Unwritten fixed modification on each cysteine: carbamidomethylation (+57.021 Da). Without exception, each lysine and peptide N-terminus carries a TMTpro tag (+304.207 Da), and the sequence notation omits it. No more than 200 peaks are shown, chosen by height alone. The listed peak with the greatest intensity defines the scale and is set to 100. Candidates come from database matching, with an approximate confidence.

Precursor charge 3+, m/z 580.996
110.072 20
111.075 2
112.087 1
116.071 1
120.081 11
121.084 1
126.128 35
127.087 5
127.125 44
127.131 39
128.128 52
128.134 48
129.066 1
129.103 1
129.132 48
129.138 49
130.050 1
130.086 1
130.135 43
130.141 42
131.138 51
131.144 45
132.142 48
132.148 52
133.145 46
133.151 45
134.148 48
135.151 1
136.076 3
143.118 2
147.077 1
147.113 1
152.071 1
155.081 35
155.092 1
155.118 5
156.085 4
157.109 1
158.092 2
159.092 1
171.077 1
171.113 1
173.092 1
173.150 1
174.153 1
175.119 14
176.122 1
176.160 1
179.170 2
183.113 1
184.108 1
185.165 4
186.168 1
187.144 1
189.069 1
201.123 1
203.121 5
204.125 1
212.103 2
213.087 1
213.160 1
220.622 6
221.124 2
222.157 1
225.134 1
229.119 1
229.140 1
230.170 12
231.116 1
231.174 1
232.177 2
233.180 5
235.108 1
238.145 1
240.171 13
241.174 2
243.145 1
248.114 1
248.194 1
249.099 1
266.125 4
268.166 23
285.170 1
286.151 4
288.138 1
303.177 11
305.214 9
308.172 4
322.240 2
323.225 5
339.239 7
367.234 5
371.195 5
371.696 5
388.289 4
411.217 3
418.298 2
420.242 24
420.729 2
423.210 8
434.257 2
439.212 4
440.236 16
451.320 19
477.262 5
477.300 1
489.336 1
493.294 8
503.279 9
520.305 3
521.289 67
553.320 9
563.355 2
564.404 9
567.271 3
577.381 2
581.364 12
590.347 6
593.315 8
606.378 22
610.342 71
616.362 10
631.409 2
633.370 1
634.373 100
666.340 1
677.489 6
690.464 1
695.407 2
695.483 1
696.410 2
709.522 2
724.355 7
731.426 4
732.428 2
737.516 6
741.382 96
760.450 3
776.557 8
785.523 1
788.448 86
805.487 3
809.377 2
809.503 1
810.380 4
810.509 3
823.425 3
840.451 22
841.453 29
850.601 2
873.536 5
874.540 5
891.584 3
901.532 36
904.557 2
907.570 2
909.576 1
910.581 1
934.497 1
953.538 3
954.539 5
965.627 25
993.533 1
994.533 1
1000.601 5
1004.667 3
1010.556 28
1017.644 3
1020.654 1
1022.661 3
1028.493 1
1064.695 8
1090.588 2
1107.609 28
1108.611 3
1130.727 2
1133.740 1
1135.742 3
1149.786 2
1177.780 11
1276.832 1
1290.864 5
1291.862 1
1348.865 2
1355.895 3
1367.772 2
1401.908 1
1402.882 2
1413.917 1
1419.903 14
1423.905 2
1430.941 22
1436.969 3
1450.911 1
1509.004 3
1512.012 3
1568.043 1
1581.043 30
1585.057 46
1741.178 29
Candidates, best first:
1. DTLPGLVMGLHQR - 99%
Elemental formula: C70[13C]7H130N20[15N]2O21S
Backbone bonds with an ion: 12 of 12
Source protein: Coagulation factor VIII (F8, A0A9F2WEQ9)
Location: 1667-1679
Observed mass: 1739.966 Da
Peak annotations:
110.07  H immonium
111.08  H immonium iso1
112.09  R-NH3 immonium
126.13  reporter ion
127.09  internal PG-CO
127.13  reporter ion
127.13  reporter ion
128.13  reporter ion
128.13  reporter ion
129.13  reporter ion
129.14  reporter ion
130.14  reporter ion
130.14  reporter ion
131.14  reporter ion
131.14  reporter ion
132.14  reporter ion
132.15  reporter ion
133.15  reporter ion
133.15  reporter ion
134.15  reporter ion
135.15  reporter ion
143.12  internal GL-CO
155.08  internal PG
156.09  internal PG iso1
157.11  y1-H2O
158.09  y1-NH3
171.11  internal GL
175.12  y1
176.12  y1 iso1
185.17  internal LV-CO
186.17  internal LV-CO iso1
189.07  internal MG
203.12  internal VM-CO
204.13  internal VM-CO iso1
213.16  internal LV
220.62  y3++
221.12  y3++ iso1
231.12  internal VM
266.13  internal HQ
268.17  internal LPG
286.15  y2-NH3
288.14  internal VMG
303.18  y2
305.21  whole tag
308.17  internal GLH
367.23  internal PGLV
371.20  y6++
420.24  b1
420.73  y7++
423.21  y3-NH3
439.21  internal MGLH
440.24  y3
493.29  a2
503.28  b2-H2O
521.29  b2
553.32  y4
593.32  y5-NH3
606.38  a3
610.34  y5
616.36  b3-H2O
634.37  b3
724.36  y6-NH3
731.43  b4
732.43  b4 iso1
741.38  y6
760.45  a5
788.45  b5
823.43  y7-NH3
840.45  y7
873.54  a6
874.54  a6 iso1
901.53  b6
953.54  y8
993.53  y9-NH3
1000.60  b7
1010.56  y9
1090.59  y10-NH3
1107.61  y10
1108.61  y10 iso1

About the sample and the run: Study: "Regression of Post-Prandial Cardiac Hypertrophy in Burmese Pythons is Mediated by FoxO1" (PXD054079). The biological material was derived from Python bivittatus. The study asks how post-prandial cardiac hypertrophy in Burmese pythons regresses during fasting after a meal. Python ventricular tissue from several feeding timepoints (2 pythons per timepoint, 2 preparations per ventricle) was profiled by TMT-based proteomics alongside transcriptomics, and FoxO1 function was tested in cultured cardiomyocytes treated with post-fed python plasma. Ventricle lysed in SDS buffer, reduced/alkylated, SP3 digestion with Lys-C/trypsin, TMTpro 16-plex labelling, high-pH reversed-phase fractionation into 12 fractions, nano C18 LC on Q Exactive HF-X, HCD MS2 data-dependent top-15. Sample details: material: heart ventricle tissue; mixed: pooled feeding timepoints (TMT multiplex). Protein cleavage by trypsin. Instrument | Q Exactive HF-X. Peaks come from MaxQuant's processed lists, in which most multiply charged fragments are given as 1+.